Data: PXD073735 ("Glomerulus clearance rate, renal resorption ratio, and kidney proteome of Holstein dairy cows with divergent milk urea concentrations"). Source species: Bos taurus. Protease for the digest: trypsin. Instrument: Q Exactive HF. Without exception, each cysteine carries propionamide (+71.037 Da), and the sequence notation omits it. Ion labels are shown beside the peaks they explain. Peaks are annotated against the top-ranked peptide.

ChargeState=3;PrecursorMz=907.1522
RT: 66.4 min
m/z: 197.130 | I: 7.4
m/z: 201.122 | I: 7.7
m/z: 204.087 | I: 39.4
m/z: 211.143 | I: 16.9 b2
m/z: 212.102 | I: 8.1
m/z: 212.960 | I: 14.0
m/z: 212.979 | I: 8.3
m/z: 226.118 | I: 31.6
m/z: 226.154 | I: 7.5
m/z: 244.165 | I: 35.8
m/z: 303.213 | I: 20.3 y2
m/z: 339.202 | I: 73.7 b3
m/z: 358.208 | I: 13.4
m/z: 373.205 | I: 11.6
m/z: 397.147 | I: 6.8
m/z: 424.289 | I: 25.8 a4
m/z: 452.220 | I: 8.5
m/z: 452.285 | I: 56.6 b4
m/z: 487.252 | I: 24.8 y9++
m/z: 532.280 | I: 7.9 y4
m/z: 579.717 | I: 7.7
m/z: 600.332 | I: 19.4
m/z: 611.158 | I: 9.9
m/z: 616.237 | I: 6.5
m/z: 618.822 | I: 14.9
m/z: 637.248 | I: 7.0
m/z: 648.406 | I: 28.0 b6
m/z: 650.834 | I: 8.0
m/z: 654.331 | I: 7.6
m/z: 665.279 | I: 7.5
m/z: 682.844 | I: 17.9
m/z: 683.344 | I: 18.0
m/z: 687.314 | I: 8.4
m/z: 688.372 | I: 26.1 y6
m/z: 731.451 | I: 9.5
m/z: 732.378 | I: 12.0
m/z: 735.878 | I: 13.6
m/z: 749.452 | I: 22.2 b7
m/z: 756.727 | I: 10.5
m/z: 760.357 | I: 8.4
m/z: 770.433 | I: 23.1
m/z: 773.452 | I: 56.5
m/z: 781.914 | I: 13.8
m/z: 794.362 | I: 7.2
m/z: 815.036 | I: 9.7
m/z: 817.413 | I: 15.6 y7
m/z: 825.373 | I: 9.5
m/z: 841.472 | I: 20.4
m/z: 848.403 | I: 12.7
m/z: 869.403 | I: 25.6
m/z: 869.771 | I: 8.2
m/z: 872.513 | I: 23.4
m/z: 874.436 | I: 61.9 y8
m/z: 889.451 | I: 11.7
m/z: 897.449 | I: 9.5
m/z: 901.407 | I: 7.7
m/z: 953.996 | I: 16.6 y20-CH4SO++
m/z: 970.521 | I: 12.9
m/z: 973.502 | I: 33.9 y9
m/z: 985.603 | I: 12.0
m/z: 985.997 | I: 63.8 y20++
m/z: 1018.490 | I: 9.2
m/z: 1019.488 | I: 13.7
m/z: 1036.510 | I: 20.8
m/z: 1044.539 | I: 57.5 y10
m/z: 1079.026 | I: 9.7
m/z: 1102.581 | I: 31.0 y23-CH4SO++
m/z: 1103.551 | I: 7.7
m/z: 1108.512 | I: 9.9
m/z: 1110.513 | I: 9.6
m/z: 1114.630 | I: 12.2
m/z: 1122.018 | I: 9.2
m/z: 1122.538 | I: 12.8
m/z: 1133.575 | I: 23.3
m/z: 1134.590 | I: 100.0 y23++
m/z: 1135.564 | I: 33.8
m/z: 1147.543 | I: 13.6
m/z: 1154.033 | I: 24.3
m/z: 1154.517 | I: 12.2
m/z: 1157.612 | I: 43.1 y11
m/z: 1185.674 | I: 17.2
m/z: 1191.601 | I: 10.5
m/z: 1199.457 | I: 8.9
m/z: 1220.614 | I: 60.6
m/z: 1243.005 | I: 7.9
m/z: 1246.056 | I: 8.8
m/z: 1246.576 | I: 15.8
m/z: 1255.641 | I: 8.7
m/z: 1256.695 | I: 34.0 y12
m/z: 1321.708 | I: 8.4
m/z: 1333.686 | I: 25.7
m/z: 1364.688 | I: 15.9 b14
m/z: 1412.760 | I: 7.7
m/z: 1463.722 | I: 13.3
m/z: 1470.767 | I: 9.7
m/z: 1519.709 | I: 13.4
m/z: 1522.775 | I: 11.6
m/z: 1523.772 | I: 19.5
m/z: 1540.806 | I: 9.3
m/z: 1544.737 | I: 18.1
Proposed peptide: LPQLPVTPGM(ox)EGAGVVIAVGEGVNDRK
Match confidence: firm
Formula: C118H199N33O38S
Precursor mass error: -1.0 ppm
Cleavages seen: 15 of 26
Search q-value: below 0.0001
Source protein: Synaptic vesicle membrane protein VAT-1 homolog (VAT1, F1MUP9)
Organism: Bos taurus
Precursor neutral mass: 2718.435 Da
Order taken from the database: L1-P2, P5-V6, P8-G14, G22-V23, N24-D25, R26-K27